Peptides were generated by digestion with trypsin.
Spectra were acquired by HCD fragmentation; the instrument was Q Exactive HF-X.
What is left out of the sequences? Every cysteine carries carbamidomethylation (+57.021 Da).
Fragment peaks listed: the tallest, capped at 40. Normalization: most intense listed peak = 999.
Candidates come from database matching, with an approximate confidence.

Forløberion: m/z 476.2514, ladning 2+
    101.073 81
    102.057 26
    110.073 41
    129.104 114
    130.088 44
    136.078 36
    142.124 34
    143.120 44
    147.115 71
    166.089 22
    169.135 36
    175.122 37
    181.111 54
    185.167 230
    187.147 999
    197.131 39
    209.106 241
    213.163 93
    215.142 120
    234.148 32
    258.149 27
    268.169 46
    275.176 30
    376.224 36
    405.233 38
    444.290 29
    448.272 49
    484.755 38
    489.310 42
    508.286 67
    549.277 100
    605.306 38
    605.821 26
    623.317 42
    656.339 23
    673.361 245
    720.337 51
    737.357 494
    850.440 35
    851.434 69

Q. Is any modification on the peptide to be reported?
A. Yes, this peptide carries oxidation on M6.

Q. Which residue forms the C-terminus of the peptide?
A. Lysine (K)

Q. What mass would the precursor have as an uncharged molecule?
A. With 1.00728 as the proton mass, (m/z − 1.00728) × 2 = 950.488 Da.

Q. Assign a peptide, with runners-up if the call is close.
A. TINDTM[Oxidation]LK - 99%

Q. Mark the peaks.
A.
y1-H2O: 129.104
y1-NH3: 130.088
y1: 147.115
a2: 187.147
b2-H2O: 197.131
b2: 215.142
y4-CH4SO: 444.290
y4: 508.286
y5-H2O: 605.306
y5: 623.317
y6-CH4SO: 673.361
y6-NH3: 720.337
y6: 737.357
y7: 850.440

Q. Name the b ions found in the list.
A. b2.

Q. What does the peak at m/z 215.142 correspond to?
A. The ion observed at m/z 215.142 is b2. It represents the first 2 residues (TI), charge 1+.

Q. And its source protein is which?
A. Large ribosomal subunit protein uL1 (rplA, A0AAW8RDA6, Carnobacterium divergens), residues 191 to 198 (shared; other genes: 1).